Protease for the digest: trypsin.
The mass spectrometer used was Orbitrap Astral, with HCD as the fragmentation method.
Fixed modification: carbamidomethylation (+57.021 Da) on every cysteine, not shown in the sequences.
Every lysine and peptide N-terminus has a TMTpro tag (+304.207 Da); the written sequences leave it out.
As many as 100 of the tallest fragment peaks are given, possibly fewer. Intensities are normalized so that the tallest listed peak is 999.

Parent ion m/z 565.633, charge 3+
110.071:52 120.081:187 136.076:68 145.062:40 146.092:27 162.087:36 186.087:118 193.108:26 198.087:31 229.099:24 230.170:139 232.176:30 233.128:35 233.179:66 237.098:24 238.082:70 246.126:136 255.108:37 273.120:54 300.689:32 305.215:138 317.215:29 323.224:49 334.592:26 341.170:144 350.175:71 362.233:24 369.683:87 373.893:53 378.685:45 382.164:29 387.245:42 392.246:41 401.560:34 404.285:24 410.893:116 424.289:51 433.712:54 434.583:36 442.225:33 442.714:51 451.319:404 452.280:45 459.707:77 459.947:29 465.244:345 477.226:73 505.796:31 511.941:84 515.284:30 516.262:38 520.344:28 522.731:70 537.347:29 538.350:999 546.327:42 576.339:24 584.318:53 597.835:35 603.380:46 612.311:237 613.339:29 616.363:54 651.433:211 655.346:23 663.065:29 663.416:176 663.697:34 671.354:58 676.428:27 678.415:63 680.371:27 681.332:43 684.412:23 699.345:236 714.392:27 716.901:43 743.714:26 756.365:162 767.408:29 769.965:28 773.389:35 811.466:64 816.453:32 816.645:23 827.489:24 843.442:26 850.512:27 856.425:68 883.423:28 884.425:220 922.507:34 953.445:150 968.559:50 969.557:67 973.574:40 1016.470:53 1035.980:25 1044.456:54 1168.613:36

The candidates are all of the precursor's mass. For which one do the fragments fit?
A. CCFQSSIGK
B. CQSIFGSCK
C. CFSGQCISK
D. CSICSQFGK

The answer is C, CFSGQCISK. For the b and y ions, the match counts are 2 for A, 2 for B, 10 for C and 2 for D.

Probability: 99%
Peak annotations: 120.081 (Imm-F), 145.062 (internal SG), 186.087 (internal GQ), 255.108 (internal SGQ-H2O), 273.120 (internal SGQ), 305.215 (tag ion), 317.215 (y3-H2O 2+), 451.319 (y1), 465.244 (b1), 520.344 (y2-H2O), 538.350 (y2), 584.318 (a2), 612.311 (b2), 651.433 (y3), 671.354 (a3), 681.332 (b3-H2O), 699.345 (b3), 756.365 (b4), 811.466 (y4), 856.425 (a5), 884.425 (b5), 1044.456 (b6)